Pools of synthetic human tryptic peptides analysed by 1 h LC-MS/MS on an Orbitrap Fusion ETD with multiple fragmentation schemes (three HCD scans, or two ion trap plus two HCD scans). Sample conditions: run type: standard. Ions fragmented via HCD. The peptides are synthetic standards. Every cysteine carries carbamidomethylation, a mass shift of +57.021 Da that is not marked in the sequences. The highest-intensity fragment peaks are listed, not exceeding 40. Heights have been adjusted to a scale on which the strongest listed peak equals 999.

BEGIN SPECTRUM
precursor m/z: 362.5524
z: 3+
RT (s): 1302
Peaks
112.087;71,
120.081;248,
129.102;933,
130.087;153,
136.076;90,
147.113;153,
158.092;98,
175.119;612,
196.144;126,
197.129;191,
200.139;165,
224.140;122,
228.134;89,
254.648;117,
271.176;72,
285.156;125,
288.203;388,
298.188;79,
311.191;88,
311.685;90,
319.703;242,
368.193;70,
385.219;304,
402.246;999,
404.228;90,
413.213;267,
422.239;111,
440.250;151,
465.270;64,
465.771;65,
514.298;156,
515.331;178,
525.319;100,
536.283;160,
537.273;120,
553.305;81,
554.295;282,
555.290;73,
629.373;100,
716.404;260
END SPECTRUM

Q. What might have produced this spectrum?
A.
1. QLKSNINIR [almost certain]

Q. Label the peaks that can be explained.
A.
y1: 175.12
y2: 288.20
y3: 402.25
y4: 515.33
y5: 629.37
y6: 716.40
y1-NH3: 158.09
y2-NH3: 271.18
y3-NH3: 385.22
b2-H2O: 224.14
b4-NH3: 440.25
b5-H2O: 553.31
b5-NH3: 554.30
int NI-CO: 200.14
int NI: 228.13
imm(R-NH3): 112.09

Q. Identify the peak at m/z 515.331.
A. The peak at m/z 515.331 is assigned to y4, which represents the last 4 residues (INIR), charge 1+.

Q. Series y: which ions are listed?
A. y1, y2, y3, y4, y5 and y6.

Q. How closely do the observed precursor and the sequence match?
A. Theory gives m/z 362.5524; the error is then +0.1 ppm.

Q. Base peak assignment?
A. Ion y3 is the peak at m/z 402.246: the last 3 residues (NIR), charge 1+.